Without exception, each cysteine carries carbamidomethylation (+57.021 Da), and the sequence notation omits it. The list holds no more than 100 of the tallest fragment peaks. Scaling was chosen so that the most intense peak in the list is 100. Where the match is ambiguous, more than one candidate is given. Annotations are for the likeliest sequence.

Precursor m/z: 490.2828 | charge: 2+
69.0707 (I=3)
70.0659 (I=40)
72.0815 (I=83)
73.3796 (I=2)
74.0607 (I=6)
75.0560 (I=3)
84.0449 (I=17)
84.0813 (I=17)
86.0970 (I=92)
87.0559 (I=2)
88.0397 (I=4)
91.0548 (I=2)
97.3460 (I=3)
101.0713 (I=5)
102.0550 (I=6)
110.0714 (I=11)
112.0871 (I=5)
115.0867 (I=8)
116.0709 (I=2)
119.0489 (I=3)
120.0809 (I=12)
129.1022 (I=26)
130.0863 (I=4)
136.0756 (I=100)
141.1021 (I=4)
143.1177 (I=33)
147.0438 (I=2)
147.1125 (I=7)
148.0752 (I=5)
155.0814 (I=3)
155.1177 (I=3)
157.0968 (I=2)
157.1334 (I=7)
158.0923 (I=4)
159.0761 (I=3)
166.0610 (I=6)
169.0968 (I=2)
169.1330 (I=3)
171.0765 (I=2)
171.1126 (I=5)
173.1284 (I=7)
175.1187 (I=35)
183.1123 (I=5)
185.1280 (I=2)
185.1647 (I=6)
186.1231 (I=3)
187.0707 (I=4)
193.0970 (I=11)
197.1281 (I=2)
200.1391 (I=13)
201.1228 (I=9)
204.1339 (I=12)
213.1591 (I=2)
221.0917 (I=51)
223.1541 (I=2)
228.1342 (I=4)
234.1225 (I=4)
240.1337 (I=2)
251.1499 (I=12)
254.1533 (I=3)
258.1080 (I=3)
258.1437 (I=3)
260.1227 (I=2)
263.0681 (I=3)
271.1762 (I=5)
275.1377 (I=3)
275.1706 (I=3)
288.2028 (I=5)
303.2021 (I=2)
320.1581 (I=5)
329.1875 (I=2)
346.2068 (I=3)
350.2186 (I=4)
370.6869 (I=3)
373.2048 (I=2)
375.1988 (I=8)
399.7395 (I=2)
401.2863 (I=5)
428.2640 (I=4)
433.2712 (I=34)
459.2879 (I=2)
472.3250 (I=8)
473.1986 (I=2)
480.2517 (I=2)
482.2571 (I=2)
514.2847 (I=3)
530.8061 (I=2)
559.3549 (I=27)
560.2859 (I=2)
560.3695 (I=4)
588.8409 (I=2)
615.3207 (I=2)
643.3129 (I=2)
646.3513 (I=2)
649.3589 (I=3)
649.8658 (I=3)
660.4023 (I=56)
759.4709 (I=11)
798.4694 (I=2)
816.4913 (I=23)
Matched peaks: 72.0815 [imm. V] | 74.0607 [imm. T] | 86.0970 [imm. L/I] | 112.0871 [imm. R-NH3] | 129.1022 [GV-CO internal] | 136.0756 [imm. Y] | 157.0968 [GV internal] | 157.1334 [AI-CO internal] | 158.0923 [y1-NH3] | 159.0761 [SA internal] | 173.1284 [VT-CO internal] | 175.1187 [y1] | 183.1123 [VT-H2O internal] | 185.1280 [AI internal] | 193.0970 [a2] | 201.1228 [VT internal] | 221.0917 [b2] | 240.1337 [GVT-H2O internal] | 258.1437 [GVT internal] | 260.1227 [TSA internal] | 271.1762 [y2-NH3] | 288.2028 [y2] | 320.1581 [b3] | 373.2048 [TSAI internal] | 401.2863 [y3] | 472.3250 [y4] | 559.3549 [y5] | 660.4023 [y6] | 759.4709 [y7] | 816.4913 [y8]
Candidates, best first:
1) YGVTSAILR 0.99
Modified residues: none; Chemical formula: C44H74N12O13; Error: +1.2 ppm; Matched intensity: 60%; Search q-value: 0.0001; Stretches of unproven order: none

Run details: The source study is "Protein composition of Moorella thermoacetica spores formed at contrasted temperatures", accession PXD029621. The sample was obtained from Moorella thermoacetica ATCC 39073. Spores lysed by bead beating, proteins given a short SDS-PAGE migration and in-gel trypsin digestion; nanoLC C18 75-min gradient on a Q Exactive Plus, data-dependent HCD, label-free spectral counting. Experimental condition: strain: ATCC 39073; material: spores; treatment: sporulation at 55 °C; medium: meat liver agar; extract: total spore protein extract. The proteins underwent trypsin digestion. The instrument was Exactive Plus, and the fragmentation method was HCD.